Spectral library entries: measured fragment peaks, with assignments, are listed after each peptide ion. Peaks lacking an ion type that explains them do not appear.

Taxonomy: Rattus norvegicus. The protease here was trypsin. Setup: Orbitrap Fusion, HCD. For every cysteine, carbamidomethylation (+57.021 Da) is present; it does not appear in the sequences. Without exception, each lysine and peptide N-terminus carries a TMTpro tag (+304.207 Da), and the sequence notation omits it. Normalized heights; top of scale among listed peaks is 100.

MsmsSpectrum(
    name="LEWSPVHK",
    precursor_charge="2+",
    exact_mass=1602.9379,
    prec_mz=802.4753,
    x=np.array([305.214, 334.187, 390.303, 418.298, 451.320, 519.346, 547.341, 570.367, 588.378, 687.446, 705.425, 733.420, 784.499, 792.457, 820.452, 871.532, 899.493, 917.503, 988.577, 1016.573, 1057.612, 1125.638, 1153.632, 1168.643, 1186.651]),
    rel=np.array([52, 4, 24, 54, 87, 11, 63, 5, 100, 10, 18, 32, 76, 10, 51, 28, 4, 4, 11, 24, 15, 6, 15, 5, 9]),
    ann=["cleaved tag", "int(PVH)", "a1", "b1", "y1", "a2", "b2", "y2-H2O", "y2", "y3", "a3", "b3", "y4", "a4", "b4", "y5", "b5-H2O", "b5", "a6", "b6", "y6", "a7", "b7", "y7-H2O", "y7"]
)
Probability correct: 0.99